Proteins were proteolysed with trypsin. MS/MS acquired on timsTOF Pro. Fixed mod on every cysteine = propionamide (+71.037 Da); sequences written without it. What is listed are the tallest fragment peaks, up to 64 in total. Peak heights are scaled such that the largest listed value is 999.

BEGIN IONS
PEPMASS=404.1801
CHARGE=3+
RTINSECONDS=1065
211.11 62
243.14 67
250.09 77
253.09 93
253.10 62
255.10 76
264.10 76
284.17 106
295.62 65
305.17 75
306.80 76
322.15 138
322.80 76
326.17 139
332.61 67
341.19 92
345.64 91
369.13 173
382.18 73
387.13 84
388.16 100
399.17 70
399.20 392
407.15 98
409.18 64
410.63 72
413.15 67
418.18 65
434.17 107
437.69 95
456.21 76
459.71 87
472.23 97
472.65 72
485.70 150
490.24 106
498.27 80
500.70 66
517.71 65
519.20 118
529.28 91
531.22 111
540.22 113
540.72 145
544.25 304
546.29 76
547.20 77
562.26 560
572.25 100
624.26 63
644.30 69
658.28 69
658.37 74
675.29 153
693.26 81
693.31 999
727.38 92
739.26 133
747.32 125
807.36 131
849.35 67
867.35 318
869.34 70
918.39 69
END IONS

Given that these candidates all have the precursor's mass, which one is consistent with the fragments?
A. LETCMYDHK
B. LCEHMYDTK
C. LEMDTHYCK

Option A. b and y ions matched: 6 for A, 0 for B and 1 for C.

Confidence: 99%
Ion assignments:
693.31 y5
562.26 y4
399.20 y3
867.35 y6
544.25 y4-H2O
675.29 y5-H2O
540.72 y8-H2O^2 13C
326.17 b3-H2O
540.22 y8-H2O^2
284.17 y2
547.20 int MYDH
243.14 b2
849.35 y6-H2O
253.10 int DH